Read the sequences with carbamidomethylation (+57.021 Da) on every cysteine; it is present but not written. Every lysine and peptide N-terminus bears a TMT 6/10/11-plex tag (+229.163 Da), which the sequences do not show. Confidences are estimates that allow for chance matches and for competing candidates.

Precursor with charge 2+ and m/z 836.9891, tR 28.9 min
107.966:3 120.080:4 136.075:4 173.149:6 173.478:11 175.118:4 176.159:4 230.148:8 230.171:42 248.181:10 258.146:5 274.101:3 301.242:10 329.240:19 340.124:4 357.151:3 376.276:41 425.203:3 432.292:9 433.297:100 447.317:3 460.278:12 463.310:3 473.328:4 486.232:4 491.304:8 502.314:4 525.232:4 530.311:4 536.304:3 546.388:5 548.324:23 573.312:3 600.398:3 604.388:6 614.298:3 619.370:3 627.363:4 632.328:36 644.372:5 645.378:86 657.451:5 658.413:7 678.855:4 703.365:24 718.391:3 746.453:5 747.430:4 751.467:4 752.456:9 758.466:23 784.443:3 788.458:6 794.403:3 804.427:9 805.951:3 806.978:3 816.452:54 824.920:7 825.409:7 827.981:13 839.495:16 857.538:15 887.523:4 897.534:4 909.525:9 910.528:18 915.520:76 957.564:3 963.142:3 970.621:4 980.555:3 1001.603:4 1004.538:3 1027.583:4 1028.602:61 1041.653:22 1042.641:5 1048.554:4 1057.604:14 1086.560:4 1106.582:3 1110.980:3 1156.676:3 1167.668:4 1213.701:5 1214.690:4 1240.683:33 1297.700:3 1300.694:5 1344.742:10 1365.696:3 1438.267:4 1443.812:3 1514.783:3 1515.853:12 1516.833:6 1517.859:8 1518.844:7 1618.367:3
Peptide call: VMGDALVLPN[+0.9840]GK
Conf.: 99%
Modified residues: deamidation on N10
Elemental formula: C69[13C]8H131N15[15N]2O21S
Intensity explained: 65%
Observed mass: 1671.964 Da
Order taken from the database: none
Marked peaks: 230.17 = whole tag | 301.24 = a1 | 329.24 = b1 | 376.28 = y1 | 433.30 = y2 | 460.28 = b2 | 530.31 = y3-H2O | 548.32 = y3 | 632.33 = b4 | 645.38 = y4 | 703.37 = b5 | 758.47 = y5 | 788.46 = a6 | 816.45 = b6 | 827.98 = prec-H2O^2 | 857.54 = y6 | 887.52 = a7 | 915.52 = b7 | 970.62 = y7 | 1028.60 = b8 | 1041.65 = y8 | 1156.68 = y9 | 1213.70 = y10 | 1240.68 = b10 | 1297.70 = b11 | 1344.74 = y11

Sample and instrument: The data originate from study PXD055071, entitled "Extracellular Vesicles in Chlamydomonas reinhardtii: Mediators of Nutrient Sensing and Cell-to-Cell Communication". Species sampled: Chlamydomonas reinhardtii. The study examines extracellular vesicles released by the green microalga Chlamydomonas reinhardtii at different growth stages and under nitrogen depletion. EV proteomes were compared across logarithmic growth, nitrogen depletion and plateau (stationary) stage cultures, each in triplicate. The sample: material: extracellular vesicles from culture medium. Enzyme used for proteolysis: trypsin. Instrument: Orbitrap Fusion (fragmentation by HCD).